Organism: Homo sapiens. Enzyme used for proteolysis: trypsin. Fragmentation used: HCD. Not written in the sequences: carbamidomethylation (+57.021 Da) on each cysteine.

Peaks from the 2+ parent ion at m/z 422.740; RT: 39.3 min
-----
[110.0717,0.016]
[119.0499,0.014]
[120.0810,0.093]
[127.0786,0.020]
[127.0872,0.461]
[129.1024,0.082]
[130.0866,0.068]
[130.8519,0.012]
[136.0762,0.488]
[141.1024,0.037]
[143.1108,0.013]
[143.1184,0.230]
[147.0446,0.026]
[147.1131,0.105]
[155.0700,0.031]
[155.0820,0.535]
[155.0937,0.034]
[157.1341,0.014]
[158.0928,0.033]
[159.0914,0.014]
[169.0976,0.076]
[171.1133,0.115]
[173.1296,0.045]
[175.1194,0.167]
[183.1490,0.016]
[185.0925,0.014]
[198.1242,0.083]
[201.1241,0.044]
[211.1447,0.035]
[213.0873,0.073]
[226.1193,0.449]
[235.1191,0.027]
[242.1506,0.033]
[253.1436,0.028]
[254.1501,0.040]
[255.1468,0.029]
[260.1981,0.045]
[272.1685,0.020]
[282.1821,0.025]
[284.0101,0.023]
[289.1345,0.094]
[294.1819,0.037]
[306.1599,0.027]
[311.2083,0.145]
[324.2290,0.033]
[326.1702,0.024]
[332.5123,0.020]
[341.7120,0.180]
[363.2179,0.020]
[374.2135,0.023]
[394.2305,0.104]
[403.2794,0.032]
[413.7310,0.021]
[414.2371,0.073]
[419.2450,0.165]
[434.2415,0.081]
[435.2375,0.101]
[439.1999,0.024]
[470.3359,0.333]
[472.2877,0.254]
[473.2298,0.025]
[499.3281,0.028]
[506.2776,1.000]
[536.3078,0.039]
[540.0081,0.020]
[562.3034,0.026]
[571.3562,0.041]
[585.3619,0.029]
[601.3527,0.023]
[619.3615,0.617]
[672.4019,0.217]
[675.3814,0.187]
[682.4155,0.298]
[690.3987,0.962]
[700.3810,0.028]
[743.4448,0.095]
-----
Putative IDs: {"GPALSIMR": 0.99}
Modifications: none
Elemental formula: C36H65N11O10S
Intensity explained: 54%
Bond coverage: 7 of 7
From protein: Paraneoplastic antigen-like protein 5 (PNMA5, Q96PV4)
Location: 206-213
Taxon: Homo sapiens
Precursor neutral mass: 843.465 Da
Fragment ions:
175.1194	y1
306.1599	y2
419.2450	y3
506.2776	y4
619.3615	y5
690.3987	y6
394.2305	y7^2
155.0820	b2
226.1193	b3
158.0928	y1-17
289.1345	y2-17
601.3527	y5-18
127.0872	a2
198.1242	a3
413.7310	p-18^2
141.1024	internal PA-28
169.0976	internal PA
173.1296	internal LS-28
201.1241	internal LS
282.1821	internal PAL